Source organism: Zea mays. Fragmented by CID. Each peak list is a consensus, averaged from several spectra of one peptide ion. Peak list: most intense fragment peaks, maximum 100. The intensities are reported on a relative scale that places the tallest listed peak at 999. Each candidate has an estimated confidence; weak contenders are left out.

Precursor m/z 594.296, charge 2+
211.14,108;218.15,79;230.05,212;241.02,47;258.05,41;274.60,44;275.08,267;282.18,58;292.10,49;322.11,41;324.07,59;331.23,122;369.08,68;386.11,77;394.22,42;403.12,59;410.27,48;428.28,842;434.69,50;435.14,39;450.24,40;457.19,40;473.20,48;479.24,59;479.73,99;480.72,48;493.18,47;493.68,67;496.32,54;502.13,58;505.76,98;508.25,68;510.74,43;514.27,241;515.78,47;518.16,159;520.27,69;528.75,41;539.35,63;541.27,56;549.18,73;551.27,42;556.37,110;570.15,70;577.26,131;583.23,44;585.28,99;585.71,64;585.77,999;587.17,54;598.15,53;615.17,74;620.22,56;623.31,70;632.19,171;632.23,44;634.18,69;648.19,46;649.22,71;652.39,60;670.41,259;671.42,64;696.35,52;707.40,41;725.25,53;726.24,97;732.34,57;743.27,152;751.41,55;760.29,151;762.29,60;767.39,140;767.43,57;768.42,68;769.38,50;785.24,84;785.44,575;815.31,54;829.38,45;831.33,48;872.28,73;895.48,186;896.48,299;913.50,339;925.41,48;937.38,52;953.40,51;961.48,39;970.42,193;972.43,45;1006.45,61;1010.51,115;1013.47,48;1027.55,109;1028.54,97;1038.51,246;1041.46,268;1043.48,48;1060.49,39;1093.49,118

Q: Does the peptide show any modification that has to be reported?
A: Yes, record carbamidomethylation on C1.

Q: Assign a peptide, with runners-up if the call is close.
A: C[+57.0215]NQDNKPLAK
Reliability: 99%

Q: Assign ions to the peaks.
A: internal-PL 211.14, y2 218.15, b2-NH3 258.05, b2 275.08, internal-PLA 282.18, y3 331.23, b3-NH3 386.11, y4-H2O 410.27, y4 428.28, y9-NH3++ 505.76, y9++ 514.27, b4 518.16, y5-NH3 539.35, y5 556.37, prec-H2O++ 585.28, prec-NH3++ 585.77, b5-NH3 615.17, b5 632.19, y6 670.41, y6 M+1 671.42, b6-NH3 743.27, b6 760.29, y7-H2O 767.43, y7-NH3 768.42, y7 785.44, y8-H2O 895.48, y8-NH3 896.48, y8 913.50, b8-NH3 953.40, b8 970.42, y9-NH3 1010.51, a9 1013.47, b9 1041.46

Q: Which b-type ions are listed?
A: b2, b4, b5, b6, b8 and b9.